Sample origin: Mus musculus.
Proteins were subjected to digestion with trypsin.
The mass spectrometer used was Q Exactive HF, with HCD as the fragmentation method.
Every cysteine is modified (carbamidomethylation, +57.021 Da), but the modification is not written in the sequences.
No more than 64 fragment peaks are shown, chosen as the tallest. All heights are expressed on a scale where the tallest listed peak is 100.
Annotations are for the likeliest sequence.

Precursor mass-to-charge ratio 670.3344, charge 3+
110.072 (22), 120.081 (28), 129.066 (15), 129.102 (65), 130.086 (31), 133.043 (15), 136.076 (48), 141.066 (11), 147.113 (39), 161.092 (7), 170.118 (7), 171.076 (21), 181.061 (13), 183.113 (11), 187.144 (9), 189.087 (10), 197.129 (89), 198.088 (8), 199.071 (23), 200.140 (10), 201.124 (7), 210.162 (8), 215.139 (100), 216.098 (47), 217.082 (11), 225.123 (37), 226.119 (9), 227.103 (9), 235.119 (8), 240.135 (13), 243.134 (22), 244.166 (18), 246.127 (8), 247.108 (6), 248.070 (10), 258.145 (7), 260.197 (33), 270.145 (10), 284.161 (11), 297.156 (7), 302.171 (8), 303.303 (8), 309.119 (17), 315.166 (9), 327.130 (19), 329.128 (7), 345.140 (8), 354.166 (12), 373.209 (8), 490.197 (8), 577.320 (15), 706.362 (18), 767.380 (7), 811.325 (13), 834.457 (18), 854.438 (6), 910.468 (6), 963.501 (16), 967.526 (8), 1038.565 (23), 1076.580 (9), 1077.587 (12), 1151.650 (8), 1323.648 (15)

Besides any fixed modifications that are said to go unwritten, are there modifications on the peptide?
None to report.

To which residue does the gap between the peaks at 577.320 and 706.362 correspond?
Gap of 129.042 observed, consistent with residue mass 129.043 for glutamate (E).

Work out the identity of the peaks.
y1: 147.11
y2: 260.20
y5: 577.32
y6: 706.36
y7: 834.46
y8: 963.50
y9: 1076.58
y11: 1323.65
b2: 243.13
y1-H2O: 129.10
y1-NH3: 130.09
y13-NH3 2+: 767.38
b2-H2O: 225.12
b3-H2O: 354.17
a2: 215.14
internal-SQV-H2O: 297.16
internal-SQV: 315.17
internal-ESQ-H2O: 327.13
internal-ESQ: 345.14
internal-SCLE: 490.20
Imm-C(cam): 133.04
y9 M+1: 1077.59

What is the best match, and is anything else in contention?
ELESQVSCLEKETSELK
Confidence: 0.99